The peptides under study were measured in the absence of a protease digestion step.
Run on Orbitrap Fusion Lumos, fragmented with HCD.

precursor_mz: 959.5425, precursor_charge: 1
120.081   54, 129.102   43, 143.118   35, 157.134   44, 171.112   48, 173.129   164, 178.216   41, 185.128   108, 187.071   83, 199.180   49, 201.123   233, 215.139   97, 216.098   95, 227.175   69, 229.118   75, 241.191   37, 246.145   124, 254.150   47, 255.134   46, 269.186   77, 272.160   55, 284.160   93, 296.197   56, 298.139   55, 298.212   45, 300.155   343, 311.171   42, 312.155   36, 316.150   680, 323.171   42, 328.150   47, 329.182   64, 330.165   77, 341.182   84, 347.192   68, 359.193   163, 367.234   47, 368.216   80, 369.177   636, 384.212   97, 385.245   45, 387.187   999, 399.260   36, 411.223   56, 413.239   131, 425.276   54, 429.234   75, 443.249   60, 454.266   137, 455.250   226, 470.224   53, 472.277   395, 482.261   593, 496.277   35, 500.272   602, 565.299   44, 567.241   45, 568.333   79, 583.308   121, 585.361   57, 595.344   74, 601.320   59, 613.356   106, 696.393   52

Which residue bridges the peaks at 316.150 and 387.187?
The match is alanine (A): gap 71.037, residue mass 71.037.

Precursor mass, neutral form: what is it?
M = (m/z − 1.00728) × 1 = 958.535 Da.

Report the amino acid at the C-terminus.
It is leucine or isoleucine (L/I).

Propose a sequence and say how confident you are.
{"SLDALITNI": "99%"}

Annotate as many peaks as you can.
157.134  internal-AL-CO
173.129  a2+
185.128  internal-AL
187.071  internal-DA
199.180  internal-LI-CO
201.123  b2+
215.139  internal-IT
216.098  internal-TN
227.175  internal-LI
229.118  internal-LD
246.145  y2+
298.212  internal-ALI
300.155  internal-LDA
316.150  b3+
329.182  y3-H2O+
347.192  y3+
359.193  a4+
369.177  b4-H2O+
387.187  b4+
399.260  internal-ALIT
413.239  internal-LDAL
443.249  y4-NH3+
472.277  a5+
482.261  b5-H2O+
500.272  b5+
585.361  a6+
595.344  b6-H2O+
613.356  b6+
696.393  b7-H2O+

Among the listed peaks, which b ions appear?
b2, b3, b4, b5 and b6.

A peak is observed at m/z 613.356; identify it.
For m/z 613.356, the assignment is b6+: the first 6 residues (SLDALI), charge 1+.